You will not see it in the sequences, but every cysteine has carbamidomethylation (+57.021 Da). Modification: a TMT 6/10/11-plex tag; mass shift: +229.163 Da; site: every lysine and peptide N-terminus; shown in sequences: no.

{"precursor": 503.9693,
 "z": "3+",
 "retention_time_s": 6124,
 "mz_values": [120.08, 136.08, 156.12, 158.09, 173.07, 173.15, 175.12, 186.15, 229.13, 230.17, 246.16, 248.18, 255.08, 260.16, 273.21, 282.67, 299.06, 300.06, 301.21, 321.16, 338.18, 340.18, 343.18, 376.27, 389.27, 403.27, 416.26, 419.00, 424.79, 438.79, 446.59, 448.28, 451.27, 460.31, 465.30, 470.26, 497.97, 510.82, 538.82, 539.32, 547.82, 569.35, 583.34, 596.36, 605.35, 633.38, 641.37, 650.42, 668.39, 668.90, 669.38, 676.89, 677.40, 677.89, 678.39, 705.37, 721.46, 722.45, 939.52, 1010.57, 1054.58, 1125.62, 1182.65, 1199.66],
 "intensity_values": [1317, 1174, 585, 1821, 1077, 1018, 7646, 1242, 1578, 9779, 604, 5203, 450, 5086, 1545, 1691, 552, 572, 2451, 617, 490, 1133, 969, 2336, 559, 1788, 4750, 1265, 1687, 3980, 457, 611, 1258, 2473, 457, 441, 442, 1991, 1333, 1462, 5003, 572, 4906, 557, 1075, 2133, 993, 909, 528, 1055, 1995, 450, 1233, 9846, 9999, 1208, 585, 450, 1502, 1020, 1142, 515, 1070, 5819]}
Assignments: 120.08 (immonium F) | 158.09 (y1-NH3) | 175.12 (y1) | 229.13 (y2-NH3) | 230.17 (cleaved tag) | 246.16 (y2) | 273.21 (a1) | 301.21 (b1) | 403.27 (b3^2) | 416.26 (y4) | 438.79 (b4^2) | 448.28 (b2) | 497.97 (precursor-H2O^3) | 538.82 (b5-H2O^2) | 539.32 (b5-H2O^2 iso1) | 547.82 (b5^2) | 583.34 (b6^2) | 605.35 (y8^2) | 668.39 (b8^2) | 705.37 (y6)
Best match: AFKAW(diox)AVAR
Confidence in the match: 0.90
PTMs: dioxidation on W5 | Theoretical neutral mass: 1508.8869 Da | Explained intensity: 41% | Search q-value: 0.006 | Protein match: Albumin (ALB, P02768) | Measured neutral mass: 1508.886 Da

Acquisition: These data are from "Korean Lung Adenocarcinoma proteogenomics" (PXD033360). Organism(s): Homo sapiens. Sample details: material: lung tissue; clinical group: never-smoker lung adenocarcinoma without EGFR or ALK alteration; extract: tryptic peptides, high-pH reversed-phase fraction, global proteome; fraction: 5. Proteolysis was carried out with trypsin. Tandem mass spectra were obtained on Q Exactive by means of HCD fragmentation.